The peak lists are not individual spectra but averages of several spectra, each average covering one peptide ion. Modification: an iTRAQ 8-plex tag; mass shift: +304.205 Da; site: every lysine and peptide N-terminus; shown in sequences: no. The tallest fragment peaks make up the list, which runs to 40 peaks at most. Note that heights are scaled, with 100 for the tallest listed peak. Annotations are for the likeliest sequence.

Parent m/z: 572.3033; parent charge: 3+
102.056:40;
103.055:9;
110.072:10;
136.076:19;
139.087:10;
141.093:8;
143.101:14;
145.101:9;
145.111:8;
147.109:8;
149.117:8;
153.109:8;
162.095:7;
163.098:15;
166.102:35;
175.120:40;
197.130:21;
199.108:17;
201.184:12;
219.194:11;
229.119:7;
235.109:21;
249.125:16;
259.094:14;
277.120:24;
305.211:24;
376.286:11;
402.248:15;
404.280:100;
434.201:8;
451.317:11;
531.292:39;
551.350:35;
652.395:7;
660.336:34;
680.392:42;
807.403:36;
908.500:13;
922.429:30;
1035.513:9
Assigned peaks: 175.120 is y1 | 402.248 is y3 | 531.292 is y4 | 660.336 is y5 | 807.403 is y6 | 922.429 is y7 | 1035.513 is y8 | 404.280 is b1 | 551.350 is b2 | 680.392 is b3 | 908.500 is b5 | 376.286 is a1 | 652.395 is a3 | 229.119 is int LD | 249.125 is int FE-28 | 259.094 is int EE | 277.120 is int FE | 102.056 is E immonium | 305.211 is tag ion
Assignment: VFELDFEENLR (confidence 99%)
Modified residues: only the fixed ones | Cleavages seen: 9 of 10 | Taxon: Escherichia coli | Residues the ladder does not order: N9-L10

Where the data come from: The sample was sourced from Escherichia coli. Frag. method: HCD.